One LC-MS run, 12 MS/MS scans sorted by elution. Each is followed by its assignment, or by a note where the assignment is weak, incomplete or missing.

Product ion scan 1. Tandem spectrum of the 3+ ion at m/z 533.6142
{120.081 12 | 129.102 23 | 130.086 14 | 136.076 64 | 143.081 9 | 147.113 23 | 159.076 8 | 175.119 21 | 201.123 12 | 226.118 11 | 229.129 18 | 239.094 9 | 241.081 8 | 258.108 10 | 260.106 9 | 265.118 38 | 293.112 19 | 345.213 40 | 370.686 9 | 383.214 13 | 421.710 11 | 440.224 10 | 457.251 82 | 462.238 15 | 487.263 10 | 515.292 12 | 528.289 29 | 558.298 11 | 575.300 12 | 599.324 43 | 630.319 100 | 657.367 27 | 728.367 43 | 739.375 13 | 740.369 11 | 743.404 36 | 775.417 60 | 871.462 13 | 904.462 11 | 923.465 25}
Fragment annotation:
ion	m/z
AA internal	143.081
TG internal	159.076
y1	175.119
PQ internal	226.118
y4++	229.129
QE internal	258.108
y4-NH3	440.224
y4	457.251
b5	515.292
y5	528.289
y6	599.324
b6	630.319
y7	728.367
b7	743.404
b8	871.462
Candidates: {"TRTGVDLQEAAPQGR": "near certain"}
Formula: C65H111N23O24 | Calculated monoisotopic mass: 1597.8172 Da | Explained intensity: 47% | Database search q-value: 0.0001

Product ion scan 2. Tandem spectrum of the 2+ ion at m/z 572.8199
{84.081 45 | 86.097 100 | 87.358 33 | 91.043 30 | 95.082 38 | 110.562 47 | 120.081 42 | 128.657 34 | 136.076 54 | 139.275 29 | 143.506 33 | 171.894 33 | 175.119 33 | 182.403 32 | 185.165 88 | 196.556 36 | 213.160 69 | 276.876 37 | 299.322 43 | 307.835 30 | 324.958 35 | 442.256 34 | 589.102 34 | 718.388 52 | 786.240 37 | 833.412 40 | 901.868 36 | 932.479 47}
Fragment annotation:
ion	m/z
Imm-L/I	86.097
y1	175.119
a2	185.165
b2	213.160
y7	718.388
y8	833.412
y9	932.479
Candidates: {"VLVDQASGLSR": "very likely"}
Formula: C48H85N15O17 | Calculated monoisotopic mass: 1143.6248 Da | Explained intensity: 36% | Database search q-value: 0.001

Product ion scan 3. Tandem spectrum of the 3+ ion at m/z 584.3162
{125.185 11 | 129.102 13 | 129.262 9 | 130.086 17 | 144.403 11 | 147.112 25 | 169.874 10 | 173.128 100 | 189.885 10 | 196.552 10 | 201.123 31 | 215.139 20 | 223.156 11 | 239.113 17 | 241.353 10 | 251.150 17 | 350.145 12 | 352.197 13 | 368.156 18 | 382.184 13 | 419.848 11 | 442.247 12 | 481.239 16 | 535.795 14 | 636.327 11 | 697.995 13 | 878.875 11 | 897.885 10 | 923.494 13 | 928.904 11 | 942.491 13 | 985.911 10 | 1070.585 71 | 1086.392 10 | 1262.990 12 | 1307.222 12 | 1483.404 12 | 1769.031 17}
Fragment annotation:
ion	m/z
y1-H2O	129.102
y1-NH3	130.086
y1	147.112
a2	173.128
b2	201.123
ETH-H2O internal	350.145
THL internal	352.197
ETH internal	368.156
LETH internal	481.239
y9++	535.795
y9	1070.585
Candidates: {"SLETHLPEAELREVK": "toss-up"}

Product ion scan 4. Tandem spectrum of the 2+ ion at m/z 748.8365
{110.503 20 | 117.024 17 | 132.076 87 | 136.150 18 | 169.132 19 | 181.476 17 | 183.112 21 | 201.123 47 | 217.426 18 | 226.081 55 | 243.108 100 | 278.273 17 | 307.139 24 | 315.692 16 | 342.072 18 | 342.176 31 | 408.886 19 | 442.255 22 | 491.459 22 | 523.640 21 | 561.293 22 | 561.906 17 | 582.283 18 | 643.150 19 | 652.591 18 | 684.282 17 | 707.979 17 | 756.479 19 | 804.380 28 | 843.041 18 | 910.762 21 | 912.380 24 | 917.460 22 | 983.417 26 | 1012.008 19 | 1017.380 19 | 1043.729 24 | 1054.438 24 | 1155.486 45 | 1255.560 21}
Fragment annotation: no assignments
Candidates: unidentified

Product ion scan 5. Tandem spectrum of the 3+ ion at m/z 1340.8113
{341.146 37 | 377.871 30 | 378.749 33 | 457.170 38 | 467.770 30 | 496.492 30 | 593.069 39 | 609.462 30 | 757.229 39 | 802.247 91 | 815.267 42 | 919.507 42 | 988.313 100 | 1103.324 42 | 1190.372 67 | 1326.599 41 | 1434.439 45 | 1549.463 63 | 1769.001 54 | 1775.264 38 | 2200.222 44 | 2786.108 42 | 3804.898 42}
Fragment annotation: no assignments
Candidates: no reliable match

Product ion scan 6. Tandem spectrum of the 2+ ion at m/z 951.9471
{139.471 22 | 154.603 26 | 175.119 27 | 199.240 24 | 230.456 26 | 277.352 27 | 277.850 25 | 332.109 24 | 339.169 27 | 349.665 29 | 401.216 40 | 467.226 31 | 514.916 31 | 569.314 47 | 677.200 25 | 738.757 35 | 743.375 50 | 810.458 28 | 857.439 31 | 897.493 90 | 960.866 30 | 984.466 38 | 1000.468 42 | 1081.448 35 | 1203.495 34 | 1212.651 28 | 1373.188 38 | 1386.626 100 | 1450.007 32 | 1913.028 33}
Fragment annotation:
ion	m/z
y1	175.119
SDE internal	332.109
y5	569.314
y8	810.458
y9	897.493
Candidates: {"LDMSDEDSISAAVHAVSR": "very likely"}
Formula: C77H127N23O31S | Calculated monoisotopic mass: 1901.8789 Da | Explained intensity: 20% | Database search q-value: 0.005

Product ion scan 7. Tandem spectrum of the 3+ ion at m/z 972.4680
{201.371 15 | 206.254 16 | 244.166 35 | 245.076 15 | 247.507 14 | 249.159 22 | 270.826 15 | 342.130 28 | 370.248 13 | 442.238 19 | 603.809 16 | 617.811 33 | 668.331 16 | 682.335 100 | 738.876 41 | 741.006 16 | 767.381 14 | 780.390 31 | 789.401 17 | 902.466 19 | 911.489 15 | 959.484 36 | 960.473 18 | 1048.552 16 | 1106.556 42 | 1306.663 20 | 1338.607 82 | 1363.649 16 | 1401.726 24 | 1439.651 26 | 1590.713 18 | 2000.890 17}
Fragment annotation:
ion	m/z
y2	244.166
ED internal	245.076
PED internal	342.130
b12++	617.811
b13++	682.335
b14++	738.876
y7	767.381
b15-H2O++	780.390
b15++	789.401
b9	911.489
b10	1048.552
y12	1338.607
b13	1363.649
y13	1439.651
Candidates: {"ALEEGLRAAHGEEITPEDVMSAAMYPK": "very likely"}
Formula: C125H199N33O43S2 | Calculated monoisotopic mass: 2914.3841 Da | Explained intensity: 57% | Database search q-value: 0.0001

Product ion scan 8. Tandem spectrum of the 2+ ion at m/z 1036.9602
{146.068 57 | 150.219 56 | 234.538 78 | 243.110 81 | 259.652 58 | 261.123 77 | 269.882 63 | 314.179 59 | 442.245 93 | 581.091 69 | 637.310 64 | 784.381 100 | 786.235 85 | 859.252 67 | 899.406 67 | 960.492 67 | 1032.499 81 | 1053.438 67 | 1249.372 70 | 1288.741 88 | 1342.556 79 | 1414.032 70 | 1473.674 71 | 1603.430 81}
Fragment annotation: no assignments
Candidates: no reliable match

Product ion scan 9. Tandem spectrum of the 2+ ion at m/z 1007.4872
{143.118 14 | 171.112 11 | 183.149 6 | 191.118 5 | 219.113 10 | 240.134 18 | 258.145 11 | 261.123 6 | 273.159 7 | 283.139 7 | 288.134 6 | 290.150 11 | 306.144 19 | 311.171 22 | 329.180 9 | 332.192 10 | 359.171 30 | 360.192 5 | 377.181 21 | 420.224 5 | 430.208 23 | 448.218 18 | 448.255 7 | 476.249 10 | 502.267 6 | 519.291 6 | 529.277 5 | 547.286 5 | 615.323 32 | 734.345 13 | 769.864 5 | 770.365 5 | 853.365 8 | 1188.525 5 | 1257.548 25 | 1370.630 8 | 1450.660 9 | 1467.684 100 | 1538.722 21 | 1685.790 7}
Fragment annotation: no assignments
Candidates: no confident match

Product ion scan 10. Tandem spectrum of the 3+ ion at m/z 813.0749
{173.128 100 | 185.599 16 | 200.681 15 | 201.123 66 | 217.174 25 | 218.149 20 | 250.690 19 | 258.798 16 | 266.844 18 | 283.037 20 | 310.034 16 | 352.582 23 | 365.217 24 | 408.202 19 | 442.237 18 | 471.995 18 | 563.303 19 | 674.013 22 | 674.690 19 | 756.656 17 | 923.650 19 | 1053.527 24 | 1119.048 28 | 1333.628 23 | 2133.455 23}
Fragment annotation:
ion	m/z
a2	173.128
b2	201.123
y2	218.149
y3	365.217
y18++	1053.527
y19++	1119.048
Candidates: {"TVMSHLDRTIFDDGELLEFAK": "toss-up"}

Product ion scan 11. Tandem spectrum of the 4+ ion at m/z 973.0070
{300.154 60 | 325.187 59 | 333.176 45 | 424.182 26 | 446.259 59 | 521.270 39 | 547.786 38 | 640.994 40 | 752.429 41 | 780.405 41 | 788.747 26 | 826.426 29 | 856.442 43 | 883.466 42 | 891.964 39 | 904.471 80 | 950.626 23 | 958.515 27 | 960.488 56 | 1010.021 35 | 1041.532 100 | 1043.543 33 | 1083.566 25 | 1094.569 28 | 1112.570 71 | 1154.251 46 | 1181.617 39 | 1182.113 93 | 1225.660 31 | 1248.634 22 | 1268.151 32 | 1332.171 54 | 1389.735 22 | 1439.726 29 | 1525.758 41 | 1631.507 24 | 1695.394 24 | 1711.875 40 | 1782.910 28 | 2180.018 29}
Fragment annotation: no assignments
Candidates: unknown

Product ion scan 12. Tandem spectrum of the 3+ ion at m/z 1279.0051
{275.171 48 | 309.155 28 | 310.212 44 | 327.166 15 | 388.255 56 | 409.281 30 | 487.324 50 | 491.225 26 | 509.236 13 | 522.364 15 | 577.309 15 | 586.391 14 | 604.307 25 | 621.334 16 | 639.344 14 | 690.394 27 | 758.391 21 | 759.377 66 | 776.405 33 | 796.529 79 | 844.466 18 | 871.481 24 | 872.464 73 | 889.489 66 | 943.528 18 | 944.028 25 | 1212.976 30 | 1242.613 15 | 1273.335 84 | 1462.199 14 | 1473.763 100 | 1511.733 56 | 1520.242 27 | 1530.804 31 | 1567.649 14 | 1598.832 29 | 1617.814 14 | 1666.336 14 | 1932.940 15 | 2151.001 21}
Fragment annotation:
ion	m/z
y3	275.171
PQT-H2O internal	309.155
VPL internal	310.212
PQT internal	327.166
y4	388.255
VPLV internal	409.281
y5	487.324
b5-NH3	509.236
PLVVL internal	522.364
PQTIH internal	577.309
y6	586.391
b6-H2O	621.334
b6	639.344
PQTIHL internal	690.394
b7-H2O	758.391
b7-NH3	759.377
b7	776.405
y8	796.529
b8-H2O	871.481
b8-NH3	872.464
b8	889.489
y18++	943.528
y18++ iso1	944.028
b12-NH3	1242.613
parent-NH3+++	1273.335
b27-NH3++	1462.199
b14	1473.763
b28-NH3++	1511.733
b28++	1520.242
y30++	1598.832
b31-NH3++	1666.336
b18-NH3	1932.940
Candidates: {"QAPQTIHLPTGDTLDVFDAAERYQQSGVPLVVLAGK": "very likely"}
Formula: C171H272N46O54 | Calculated monoisotopic mass: 3833.9952 Da | Explained intensity: 86% | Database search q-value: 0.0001

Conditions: organism=Sparus aurata. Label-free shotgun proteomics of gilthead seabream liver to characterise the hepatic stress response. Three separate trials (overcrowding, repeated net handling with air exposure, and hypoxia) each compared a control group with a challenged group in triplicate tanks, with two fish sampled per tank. Sample conditions: material: liver; trial: overcrowding; time: 54 days. The protein sample was treated with trypsin for digestion. Tandem mass spectra were obtained on Q Exactive.